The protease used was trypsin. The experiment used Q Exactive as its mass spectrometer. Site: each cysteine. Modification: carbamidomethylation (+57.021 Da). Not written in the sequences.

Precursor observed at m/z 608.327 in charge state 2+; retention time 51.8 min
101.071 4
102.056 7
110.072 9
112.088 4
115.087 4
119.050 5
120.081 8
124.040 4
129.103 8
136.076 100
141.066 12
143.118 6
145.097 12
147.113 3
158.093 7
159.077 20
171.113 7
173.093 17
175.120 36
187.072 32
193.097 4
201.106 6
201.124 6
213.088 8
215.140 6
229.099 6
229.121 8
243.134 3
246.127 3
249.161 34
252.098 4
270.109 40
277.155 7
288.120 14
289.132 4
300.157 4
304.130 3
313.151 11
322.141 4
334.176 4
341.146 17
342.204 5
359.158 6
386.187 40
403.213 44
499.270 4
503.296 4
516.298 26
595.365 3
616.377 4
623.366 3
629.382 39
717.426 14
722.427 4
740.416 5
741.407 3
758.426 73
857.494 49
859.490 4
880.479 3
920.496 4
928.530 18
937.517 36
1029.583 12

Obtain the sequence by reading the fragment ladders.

The precursor ion (m/z 608.327, charge 2+) has a neutral mass of 1214.639 Da.

Reading from the C-terminal end, the y series starts at water plus a proton (19.018):
y1 175.120: +156.102 = R
y3 403.213: +228.093 = a gap, perhaps D + L/I, or E + V, or M + P, or N + N
y4 516.298: +113.085 = L/I
y5 629.382: +113.084 = L/I
y6 758.426: +129.044 = E
y7 857.494: +99.068 = V
y8 928.530: +71.036 = A
y9 1029.583: +101.053 = T
The whole peptide (MH+) lies 186.06 above the last y ion, matching a gap, perhaps W, or A + D, or E + G

Start at 1.007 (a proton) and follow the b series from the N-terminus:
b ion 187.072: +186.065 = a gap, perhaps W, or A + D, or E + G
b ion 288.120: +101.048 = T
b ion 359.158: +71.038 = A

The steps fix {186.065}TAVELL{228.093}R, where a mass stands for residues that they leave open. Read L as L or I.

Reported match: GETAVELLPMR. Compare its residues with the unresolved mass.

The gap of 186.065 is GE, calculated 186.064.
The gap of 228.093 is PM, calculated 228.093.
Calculated mass 1214.633 Da; observed 1214.639 Da.

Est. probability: 99%
Interpreted peaks:
102.056: immonium E
112.088: immonium R-NH3
143.118: int(AV-CO)
145.097: int(TA-CO)
158.093: y1-NH3
159.077: a2
171.113: int(AV)
173.093: int(TA)
175.120: y1
187.072: b2
201.106: int(PM-CO)
201.124: int(VE-CO)
215.140: int(EL-CO)
229.099: int(PM)
229.121: int(VE)
243.134: int(EL)
270.109: b3-H2O
288.120: b3
289.132: y2-NH3
300.157: int(AVE)
341.146: b4-H2O
342.204: int(VEL)
359.158: b4
386.187: y3-NH3
403.213: y3
499.270: y4-NH3
516.298: y4
629.382: y5
740.416: y6-H2O
758.426: y6
857.494: y7
928.530: y8
1029.583: y9
Apparently also in the isolation window: YLGYTLQSLR/2 at m/z 607.33, with b2 277.155, b3 334.176, y4 503.296, y5 616.377, y6 717.426, y8 937.517